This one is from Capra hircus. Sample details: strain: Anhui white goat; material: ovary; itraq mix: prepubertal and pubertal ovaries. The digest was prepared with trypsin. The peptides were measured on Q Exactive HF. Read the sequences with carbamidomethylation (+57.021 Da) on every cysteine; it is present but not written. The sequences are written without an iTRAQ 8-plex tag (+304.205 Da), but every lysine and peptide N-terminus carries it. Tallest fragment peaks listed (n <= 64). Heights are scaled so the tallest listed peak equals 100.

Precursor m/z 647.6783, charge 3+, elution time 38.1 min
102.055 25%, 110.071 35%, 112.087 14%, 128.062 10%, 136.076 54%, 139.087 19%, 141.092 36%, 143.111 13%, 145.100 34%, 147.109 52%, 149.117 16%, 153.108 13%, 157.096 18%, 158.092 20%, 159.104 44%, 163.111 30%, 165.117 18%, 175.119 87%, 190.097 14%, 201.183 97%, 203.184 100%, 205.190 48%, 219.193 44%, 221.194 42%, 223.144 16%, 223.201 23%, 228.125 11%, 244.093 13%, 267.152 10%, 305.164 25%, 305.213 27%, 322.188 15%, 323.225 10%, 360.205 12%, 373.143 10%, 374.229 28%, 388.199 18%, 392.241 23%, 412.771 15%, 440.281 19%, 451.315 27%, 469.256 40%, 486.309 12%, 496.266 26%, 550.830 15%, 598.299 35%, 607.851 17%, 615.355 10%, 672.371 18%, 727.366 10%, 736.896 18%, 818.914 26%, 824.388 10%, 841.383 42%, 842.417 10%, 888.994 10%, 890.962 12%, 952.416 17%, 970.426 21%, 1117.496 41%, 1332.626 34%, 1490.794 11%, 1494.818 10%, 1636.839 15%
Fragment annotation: 102.055 = imm. E; 112.087 = imm. R-NH3; 158.092 = y1-NH3; 175.119 = y1; 305.164 = y2-NH3; 305.213 = whole tag; 322.188 = y2; 392.241 = b1; 412.771 = b2++; 469.256 = y3; 486.309 = b3++; 550.830 = b4++; 598.299 = y4; 607.851 = b5++; 672.371 = b6++; 736.896 = b7++; 841.383 = y6; 952.416 = y7-H2O; 970.426 = y7; 1117.496 = y8
Possible identities:
  SKFENEEFFR	99%
Molecular formula: C75[13C]14H133N21[15N]2O25
Theoretical neutral mass: 1940.0253 Da
Explained intensity: 32%
Bonds covered: 9 of 9
Measured neutral mass: 1940.013 Da
Order taken from the database: none